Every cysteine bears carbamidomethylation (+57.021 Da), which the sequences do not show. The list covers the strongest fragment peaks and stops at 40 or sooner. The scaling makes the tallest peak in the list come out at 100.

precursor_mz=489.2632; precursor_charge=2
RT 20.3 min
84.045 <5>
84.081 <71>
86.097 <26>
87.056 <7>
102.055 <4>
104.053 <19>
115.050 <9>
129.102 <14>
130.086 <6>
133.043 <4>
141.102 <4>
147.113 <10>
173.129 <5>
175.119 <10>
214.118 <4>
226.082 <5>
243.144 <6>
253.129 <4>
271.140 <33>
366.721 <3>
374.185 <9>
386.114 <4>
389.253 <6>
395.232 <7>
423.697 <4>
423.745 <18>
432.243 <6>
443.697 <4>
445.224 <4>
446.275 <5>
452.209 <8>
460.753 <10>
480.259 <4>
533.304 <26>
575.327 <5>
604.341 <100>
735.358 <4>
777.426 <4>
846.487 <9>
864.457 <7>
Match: MK[GG]ASGTLR, very high, 99%
Modified residues: a diglycine remnant of ubiquitin on K2
Molecular formula: C39H72N14O13S
Monoisotopic mass: 976.5124 Da
Mass error: -0.6 ppm
Order taken from the database: T6-L7
Assigned peaks:
84.045 <5> [?]
84.081 <71> [?]
86.097 <26> [imm(L/I)]
87.056 <7> [?]
102.055 <4> [?]
104.053 <19> [imm(M)]
115.050 <9> [?]
129.102 <14> [?]
130.086 <6> [?]
133.043 <4> [?]
141.102 <4> [?]
147.113 <10> [?]
173.129 <5> [?]
175.119 <10> [y1]
214.118 <4> [?]
226.082 <5> [?]
243.144 <6> [?]
253.129 <4> [?]
271.140 <33> [?]
366.721 <3> [?]
374.185 <9> [b2]
386.114 <4> [?]
389.253 <6> [y3]
395.232 <7> [?]
423.697 <4> [?]
423.745 <18> [y7^2]
432.243 <6> [?]
443.697 <4> [?]
445.224 <4> [b3]
446.275 <5> [y4]
452.209 <8> [?]
460.753 <10> [?]
480.259 <4> [precursor-18^2]
533.304 <26> [y5]
575.327 <5> [?]
604.341 <100> [y6]
735.358 <4> [?]
777.426 <4> [?]
846.487 <9> [y7]
864.457 <7> [?]

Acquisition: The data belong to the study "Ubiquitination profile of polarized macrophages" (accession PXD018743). organism=Mus musculus. Sample details: material: macrophages; treatment: lipopolysaccharide; extract: K-ε-GG ubiquitin remnant peptide enrichment. The digestion used trypsin. The instrument was Q Exactive, and the fragmentation method was HCD.